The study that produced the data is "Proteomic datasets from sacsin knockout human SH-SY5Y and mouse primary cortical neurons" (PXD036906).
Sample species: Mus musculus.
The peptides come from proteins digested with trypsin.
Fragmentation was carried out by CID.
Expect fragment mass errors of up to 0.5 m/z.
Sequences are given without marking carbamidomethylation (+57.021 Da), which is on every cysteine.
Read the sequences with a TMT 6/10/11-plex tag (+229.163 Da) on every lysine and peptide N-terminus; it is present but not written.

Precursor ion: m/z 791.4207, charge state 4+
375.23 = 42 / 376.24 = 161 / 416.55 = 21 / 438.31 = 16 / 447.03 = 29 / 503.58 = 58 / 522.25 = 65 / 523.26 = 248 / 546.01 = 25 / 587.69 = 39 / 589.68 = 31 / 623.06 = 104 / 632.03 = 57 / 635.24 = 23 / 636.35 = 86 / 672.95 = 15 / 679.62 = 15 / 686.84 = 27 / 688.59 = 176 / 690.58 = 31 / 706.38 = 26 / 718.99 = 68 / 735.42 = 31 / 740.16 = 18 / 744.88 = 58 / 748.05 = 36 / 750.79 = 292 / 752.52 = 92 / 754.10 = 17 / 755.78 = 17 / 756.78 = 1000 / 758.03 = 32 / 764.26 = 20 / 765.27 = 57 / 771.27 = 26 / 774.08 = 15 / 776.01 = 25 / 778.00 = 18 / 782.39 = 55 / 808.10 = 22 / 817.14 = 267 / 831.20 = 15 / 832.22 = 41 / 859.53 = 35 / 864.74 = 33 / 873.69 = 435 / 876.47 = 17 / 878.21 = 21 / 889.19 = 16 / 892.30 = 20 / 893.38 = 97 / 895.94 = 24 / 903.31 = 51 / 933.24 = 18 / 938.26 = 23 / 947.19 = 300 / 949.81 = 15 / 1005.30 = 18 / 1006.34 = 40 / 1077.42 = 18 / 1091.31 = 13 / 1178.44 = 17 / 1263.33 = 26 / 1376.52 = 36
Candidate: TQEFPAPAAETGAETSVALALGTDTQK (90%)
PTMs: only the fixed ones; Chemical formula: C132[13C]8H226N32[15N]2O48; Explained intensity: 15%; Bond coverage: 8 of 26; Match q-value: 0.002; Species: Mus musculus; Order not fixed by the main ion series: T1-F4, P7-E10, G12-A13, E14-L21, G22-Q26
What each peak is: 376.24 is y1, 636.35 is b10(2+), 735.42 is b4, 750.79 is b13(2+), 832.22 is b5, 878.21 is y6, 895.94 is y16(2+), 903.31 is b6